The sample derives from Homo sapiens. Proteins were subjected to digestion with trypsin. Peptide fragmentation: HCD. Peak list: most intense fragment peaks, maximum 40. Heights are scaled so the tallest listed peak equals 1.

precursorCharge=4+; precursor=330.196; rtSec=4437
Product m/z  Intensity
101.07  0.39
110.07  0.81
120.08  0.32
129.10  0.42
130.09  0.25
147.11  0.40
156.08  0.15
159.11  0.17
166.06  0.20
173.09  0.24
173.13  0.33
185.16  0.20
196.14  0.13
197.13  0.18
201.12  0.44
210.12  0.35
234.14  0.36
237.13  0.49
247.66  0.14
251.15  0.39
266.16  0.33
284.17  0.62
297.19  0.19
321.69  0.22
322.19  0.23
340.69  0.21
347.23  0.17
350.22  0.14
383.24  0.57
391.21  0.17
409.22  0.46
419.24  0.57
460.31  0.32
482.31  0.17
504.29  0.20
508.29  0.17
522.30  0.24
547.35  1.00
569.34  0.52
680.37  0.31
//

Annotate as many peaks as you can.
imm Q	101.07
imm H	110.07
y1-H2O	129.10
y1-NH3	130.09
y1	147.11
a2	185.16
y2-H2O	266.16
y2	284.17
internal LHA	322.19
y6-NH3++	340.69
b3	350.22
y3	383.24
internal LHAS	409.22
y4	482.31
b5	508.29
y5	569.34
y6-NH3	680.37

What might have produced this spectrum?
VLHASLQSVVHK
Probability correct: 99%

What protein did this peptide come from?
Exosome complex component RRP42 (EXOSC7, Q15024), residues 265 to 276.

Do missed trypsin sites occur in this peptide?
No.